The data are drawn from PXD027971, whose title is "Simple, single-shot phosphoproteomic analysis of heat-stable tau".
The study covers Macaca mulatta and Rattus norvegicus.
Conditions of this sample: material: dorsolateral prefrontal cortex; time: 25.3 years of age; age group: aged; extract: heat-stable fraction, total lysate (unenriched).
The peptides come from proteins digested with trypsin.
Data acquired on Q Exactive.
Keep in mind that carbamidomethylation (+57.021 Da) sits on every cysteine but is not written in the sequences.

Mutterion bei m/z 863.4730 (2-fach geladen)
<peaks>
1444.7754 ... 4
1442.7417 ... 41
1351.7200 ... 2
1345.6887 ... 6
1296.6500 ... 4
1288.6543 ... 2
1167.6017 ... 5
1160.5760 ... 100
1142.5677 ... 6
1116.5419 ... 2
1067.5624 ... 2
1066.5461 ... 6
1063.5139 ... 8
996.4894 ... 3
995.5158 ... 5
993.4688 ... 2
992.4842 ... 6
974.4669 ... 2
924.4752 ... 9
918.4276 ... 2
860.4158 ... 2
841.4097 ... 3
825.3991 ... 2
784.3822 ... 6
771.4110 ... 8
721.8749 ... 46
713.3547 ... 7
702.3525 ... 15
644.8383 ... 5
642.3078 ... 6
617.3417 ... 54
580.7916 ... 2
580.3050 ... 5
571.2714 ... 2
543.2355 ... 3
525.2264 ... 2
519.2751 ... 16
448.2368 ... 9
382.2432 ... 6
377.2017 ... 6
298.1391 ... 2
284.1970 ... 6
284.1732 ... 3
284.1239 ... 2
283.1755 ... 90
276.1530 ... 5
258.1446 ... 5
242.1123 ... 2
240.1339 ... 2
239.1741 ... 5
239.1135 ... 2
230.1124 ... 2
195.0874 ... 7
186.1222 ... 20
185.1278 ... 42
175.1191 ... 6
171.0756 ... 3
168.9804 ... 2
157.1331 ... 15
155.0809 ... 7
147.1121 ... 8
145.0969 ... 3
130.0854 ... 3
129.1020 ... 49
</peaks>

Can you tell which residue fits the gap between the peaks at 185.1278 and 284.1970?
Peak-to-peak difference 99.0692; matches valine (V), residue mass 99.0684.

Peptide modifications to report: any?
Modifications to report: none.

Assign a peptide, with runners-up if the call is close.
ALVPGKPAESSAVAATEK
Estimated confidence: almost certain, 99%

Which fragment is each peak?
y1-H2O 129.1020, y1-NH3 130.0854, y1 147.1121, int. PG 155.0809, a2 157.1331, b2 185.1278, int. GK 186.1222, y2-H2O 258.1446, y2 276.1530, int. PGK 283.1755, b3 284.1970, int. PAE 298.1391, y3 377.2017, int. VPGK 382.2432, y4 448.2368, y5 519.2751, int. PAESSA 543.2355, int. PGKPAE 580.3050, y12++ 580.7916, y13++ 644.8383, y15-NH3++ 713.3547, y15++ 721.8749, y16++ 771.4110, y10-H2O 974.4669, y10 992.4842, y11 1063.5139, y12-H2O 1142.5677, y12 1160.5760, y14 1345.6887, y15 1442.7417

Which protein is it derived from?
NADH dehydrogenase [ubiquinone] 1 alpha subcomplex subunit 7 (EGK_10039, A0A8J8XV89, Macaca mulatta), residues 75 to 92.

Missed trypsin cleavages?
There are none.

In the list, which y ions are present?
y1, y2, y3, y4, y5, y10, y11, y12, y13, y14, y15 and y16.